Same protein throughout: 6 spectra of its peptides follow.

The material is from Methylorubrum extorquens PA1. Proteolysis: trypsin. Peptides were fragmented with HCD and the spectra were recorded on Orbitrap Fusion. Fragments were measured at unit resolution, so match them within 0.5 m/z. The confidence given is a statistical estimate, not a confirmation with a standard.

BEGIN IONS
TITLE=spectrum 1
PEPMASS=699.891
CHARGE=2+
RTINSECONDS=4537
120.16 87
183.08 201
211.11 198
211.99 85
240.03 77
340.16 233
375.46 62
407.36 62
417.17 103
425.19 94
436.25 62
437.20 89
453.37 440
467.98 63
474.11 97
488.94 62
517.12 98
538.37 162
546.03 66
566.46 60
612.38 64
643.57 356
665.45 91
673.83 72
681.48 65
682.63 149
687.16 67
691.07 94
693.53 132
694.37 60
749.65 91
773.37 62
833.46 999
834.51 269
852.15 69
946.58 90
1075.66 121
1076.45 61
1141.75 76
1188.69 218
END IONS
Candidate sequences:
  IPLELPAFNGTAR	99%
Marked peaks:
y8+: 833.46
b4+: 453.37
y12++: 643.57
y8+ iso1: 834.51
y11+: 1188.69
a2+: 183.08
b2+: 211.11
a5+ or y10++: 538.37
y10+: 1075.66
y8++: 417.17
y9++: 474.11
precursor-H2O++: 691.07
a4+: 425.19
y6+: 665.45
y9+: 946.58
imm. F: 120.16
b4-NH3+: 436.25
b5+: 566.46

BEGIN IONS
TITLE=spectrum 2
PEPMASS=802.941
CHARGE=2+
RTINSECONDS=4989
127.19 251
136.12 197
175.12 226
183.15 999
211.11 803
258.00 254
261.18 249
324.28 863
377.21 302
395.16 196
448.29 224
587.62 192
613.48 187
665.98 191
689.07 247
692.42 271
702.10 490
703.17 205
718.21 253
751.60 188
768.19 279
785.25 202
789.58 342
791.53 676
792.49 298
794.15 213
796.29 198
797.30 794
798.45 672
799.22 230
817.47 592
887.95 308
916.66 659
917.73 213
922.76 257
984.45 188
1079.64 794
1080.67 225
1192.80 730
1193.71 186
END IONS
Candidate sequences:
  AMPLLYVNALAATEK	99%
Marked peaks:
y10+: 1079.64
y11+: 1192.80
y9+: 916.66
y8+: 817.47
y13++: 702.10
y3+: 377.21
a2+: 175.12
y10+ iso1: 1080.67
y4+: 448.29
precursor-H2O++: 794.15
y9+ iso1: 917.73
imm. Y: 136.12
b4-H2O+: 395.16
y11+ iso1: 1193.71

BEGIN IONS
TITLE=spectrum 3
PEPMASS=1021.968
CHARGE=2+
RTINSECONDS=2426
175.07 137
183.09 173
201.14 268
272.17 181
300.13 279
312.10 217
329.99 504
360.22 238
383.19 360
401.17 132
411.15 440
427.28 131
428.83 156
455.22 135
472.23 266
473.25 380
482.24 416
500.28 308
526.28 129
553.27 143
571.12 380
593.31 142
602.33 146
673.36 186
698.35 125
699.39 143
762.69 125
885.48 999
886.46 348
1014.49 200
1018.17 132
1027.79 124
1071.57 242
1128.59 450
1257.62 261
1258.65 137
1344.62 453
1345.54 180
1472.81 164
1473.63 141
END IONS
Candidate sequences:
  EAEVAAQSEGGEPDAELNAR	99%
Marked peaks:
y8+: 885.48
b3+: 329.99
y13+: 1344.62
y11+: 1128.59
b4-H2O+: 411.15
b5-H2O+: 482.24
b6+: 571.12
y4+: 473.25
y8+ iso1: 886.46
b5+: 500.28
b2+: 201.14
a5+: 472.23
y12+: 1257.62
y10+: 1071.57
y3+: 360.22
b3-H2O+: 312.10
y9+: 1014.49
y6+: 673.36
y13+ iso1: 1345.54
b2-H2O+: 183.09
y14+: 1472.81
y5+: 602.33
b7+: 699.39
b6-H2O+: 553.27
y14+ iso1: 1473.63
y12+ iso1: 1258.65
y1+: 175.07
y4-H2O+: 455.22
a4+: 401.17

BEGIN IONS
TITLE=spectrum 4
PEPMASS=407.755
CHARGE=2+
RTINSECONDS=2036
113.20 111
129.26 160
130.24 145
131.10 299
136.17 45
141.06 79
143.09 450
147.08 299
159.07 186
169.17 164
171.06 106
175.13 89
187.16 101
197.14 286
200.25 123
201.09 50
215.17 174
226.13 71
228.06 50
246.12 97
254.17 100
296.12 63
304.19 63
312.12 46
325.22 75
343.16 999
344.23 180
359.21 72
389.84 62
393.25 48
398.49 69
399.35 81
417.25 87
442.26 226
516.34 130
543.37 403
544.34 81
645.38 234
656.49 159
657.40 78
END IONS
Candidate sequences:
  GTLTVPVK	99%
Marked peaks:
y3+: 343.16
y5+: 543.37
a2+: 131.10
y1+: 147.08
y4+: 442.26
b2+: 159.07
y6+: 656.49
b3-H2O+: 254.17
y2+: 246.12
y5+ iso1: 544.34
b2-H2O+: 141.06
y6+ iso1: 657.40
y3-H2O+: 325.22
y2-H2O+: 228.06

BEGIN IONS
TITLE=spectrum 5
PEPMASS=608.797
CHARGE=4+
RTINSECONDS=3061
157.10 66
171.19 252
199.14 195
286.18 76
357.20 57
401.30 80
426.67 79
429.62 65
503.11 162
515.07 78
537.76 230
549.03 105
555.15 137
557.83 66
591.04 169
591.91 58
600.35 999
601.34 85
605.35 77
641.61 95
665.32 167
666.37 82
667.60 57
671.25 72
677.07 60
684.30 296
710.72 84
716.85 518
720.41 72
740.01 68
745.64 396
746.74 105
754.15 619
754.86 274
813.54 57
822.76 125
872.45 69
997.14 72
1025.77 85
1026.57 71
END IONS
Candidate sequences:
  VVSPGSYVHPGASVEDMYRPER	99%
Marked peaks:
y13++: 754.15
y20+++: 745.64
y18+++: 684.30
a2+: 171.19
b2+: 199.14
y17+++: 665.32
y13+++: 503.11
y14++: 822.76
y10++: 641.61
y18++: 1025.77
y3+: 401.30
y17++: 997.14
y5+: 720.41
y1-H2O+: 157.10
y11++: 677.07
y14-H2O++: 813.54

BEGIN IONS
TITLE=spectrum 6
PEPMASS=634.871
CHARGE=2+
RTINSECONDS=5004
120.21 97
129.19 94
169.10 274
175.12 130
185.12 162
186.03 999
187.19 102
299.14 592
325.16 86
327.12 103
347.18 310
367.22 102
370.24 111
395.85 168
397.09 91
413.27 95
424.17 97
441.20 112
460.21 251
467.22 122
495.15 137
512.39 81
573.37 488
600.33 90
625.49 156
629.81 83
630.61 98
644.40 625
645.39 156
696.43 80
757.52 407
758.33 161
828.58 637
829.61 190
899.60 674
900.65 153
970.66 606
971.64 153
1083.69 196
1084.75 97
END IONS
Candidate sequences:
  GQLAAALALLGDR	99%
Marked peaks:
b2+: 186.03
y9+: 899.60
y8+: 828.58
y6+: 644.40
y10+: 970.66
b3+: 299.14
y5+: 573.37
y7+: 757.52
y3+: 347.18
b2-NH3+: 169.10
y4+: 460.21
y11+: 1083.69
y8+ iso1: 829.61
y7+ iso1: 758.33
y6+ iso1: 645.39
b7+: 625.49
y10+ iso1: 971.64
y9+ iso1: 900.65
y1+: 175.12
b5+: 441.20
b4+: 370.24
y11+ iso1: 1084.75
b5-NH3+: 424.17
a5+: 413.27
b6+: 512.39
b8+: 696.43

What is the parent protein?
Alpha-2-macroglobulin family protein (KEC54_08140, A0AAX3WL24).